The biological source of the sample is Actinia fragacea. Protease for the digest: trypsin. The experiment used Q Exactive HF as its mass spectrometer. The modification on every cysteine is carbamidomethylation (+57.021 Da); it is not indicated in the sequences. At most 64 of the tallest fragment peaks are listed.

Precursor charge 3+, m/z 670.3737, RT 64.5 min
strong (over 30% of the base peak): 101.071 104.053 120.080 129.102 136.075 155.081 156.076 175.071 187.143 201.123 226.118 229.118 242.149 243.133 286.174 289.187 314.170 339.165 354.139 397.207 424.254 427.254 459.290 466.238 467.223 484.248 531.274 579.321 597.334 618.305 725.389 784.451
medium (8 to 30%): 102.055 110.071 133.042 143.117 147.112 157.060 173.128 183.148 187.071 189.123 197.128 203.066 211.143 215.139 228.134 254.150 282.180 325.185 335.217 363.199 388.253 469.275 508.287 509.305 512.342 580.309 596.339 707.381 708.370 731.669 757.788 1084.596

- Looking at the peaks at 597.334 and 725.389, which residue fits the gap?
  The peaks are 128.055 apart, matching glutamine (Q) with residue mass 128.059.

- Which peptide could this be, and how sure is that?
  QQNLIQISSNVDPLAVAAK
Probability correct: 99%
Other candidates: n/a

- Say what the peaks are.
  y(1) +K at 147.112 | y(3) +AA at 289.187 | y(4) +V at 388.253 | y(5) +A at 459.290 | y(7)^2 +PL at 335.217 | y(8) +D at 784.451 | y(11) +SNV at 1084.596 | b(4) at 484.248 | b(5) +I at 597.334 | b(6) +Q at 725.389 | y(1)-H2O at 129.102 | y(2)-NH3 at 201.123 | b(3)-NH3 at 354.139 | b(4)-H2O at 466.238 | b(4)-NH3 at 467.223 | b(5)-H2O at 579.321 | b(5)-NH3 at 580.309 | b(6)-H2O at 707.381 | b(6)-NH3 at 708.370 | a(1) at 101.071 | int. AVA at 242.149 | int. PLA at 282.180 | int. DPLA at 397.207 | int. QNLI at 469.275